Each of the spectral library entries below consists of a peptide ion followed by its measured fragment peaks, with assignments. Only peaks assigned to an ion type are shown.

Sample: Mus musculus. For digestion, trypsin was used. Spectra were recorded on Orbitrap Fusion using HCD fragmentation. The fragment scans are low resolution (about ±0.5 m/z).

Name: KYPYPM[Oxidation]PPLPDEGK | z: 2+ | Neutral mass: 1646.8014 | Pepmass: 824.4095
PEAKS
m/z:129.15; y:100; id:y1-18
m/z:136.02; y:39; id:imm Y
m/z:147.15; y:25; id:y1
m/z:204.24; y:21; id:y2
m/z:292.16; y:31; id:b2
m/z:315.15; y:18; id:y3-18
m/z:333.13; y:23; id:y3
m/z:426.78; y:15; id:y8^2
m/z:545.22; y:34; id:y5
m/z:548.93; y:84; id:y10^2
m/z:552.30; y:19; id:b4
m/z:760.45; y:24; id:y13^2
m/z:852.37; y:74; id:y8
m/z:853.40; y:22; id:y8+i
m/z:1096.50; y:48; id:y10
m/z:1097.47; y:21; id:y10+i
m/z:1356.52; y:29; id:y12
m/z:1357.64; y:15; id:y12+i
$$$$
Match probability: 99%

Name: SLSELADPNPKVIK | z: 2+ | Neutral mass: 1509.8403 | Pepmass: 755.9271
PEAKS
m/z:129.13; y:27; id:y1-18
m/z:147.16; y:20; id:y1
m/z:173.07; y:58; id:a2
m/z:201.14; y:48; id:b2
m/z:260.19; y:19; id:y2
m/z:270.15; y:22; id:b3-18
m/z:288.07; y:22; id:b3
m/z:359.20; y:12; id:y3
m/z:399.17; y:36; id:b4-18
m/z:400.22; y:10; id:b4-18+i
m/z:417.20; y:27; id:b4
m/z:512.21; y:13; id:b5-18
m/z:530.26; y:17; id:b5
m/z:547.88; y:13; id:y10^2
m/z:584.37; y:26; id:y5
m/z:655.95; y:33; id:y12^2
m/z:698.34; y:14; id:y6
m/z:795.49; y:100; id:y7
m/z:813.37; y:11; id:b8
m/z:910.44; y:31; id:y8
m/z:911.53; y:21; id:y8+i
m/z:981.47; y:59; id:y9
m/z:982.44; y:42; id:y9+i
m/z:1094.57; y:31; id:y10
m/z:1095.63; y:24; id:y10+i
m/z:1223.61; y:10; id:y11
m/z:1224.65; y:9; id:y11+i
m/z:1310.70; y:25; id:y12
m/z:1311.62; y:18; id:y12+i
$$$$
Match probability: 99%

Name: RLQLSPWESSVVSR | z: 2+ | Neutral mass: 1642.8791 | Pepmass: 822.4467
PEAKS
m/z:129.16; y:30; id:a1
m/z:157.12; y:17; id:y1-18
m/z:175.10; y:40; id:y1
m/z:245.14; y:32; id:y2-17
m/z:262.17; y:17; id:y2
m/z:270.21; y:13; id:b2
m/z:381.19; y:10; id:b3-17
m/z:441.33; y:8; id:b7^2
m/z:570.43; y:10; id:a5
m/z:598.34; y:12; id:b5
m/z:634.24; y:22; id:y6
m/z:635.19; y:11; id:y6+i
m/z:813.84; y:78; id:parent-18^2
m/z:1046.46; y:23; id:y9
m/z:1166.52; y:14; id:b10-18
m/z:1229.55; y:100; id:y11-17
m/z:1230.56; y:43; id:y11-17+i
m/z:1487.57; y:9; id:y13
$$$$
Match probability: 99%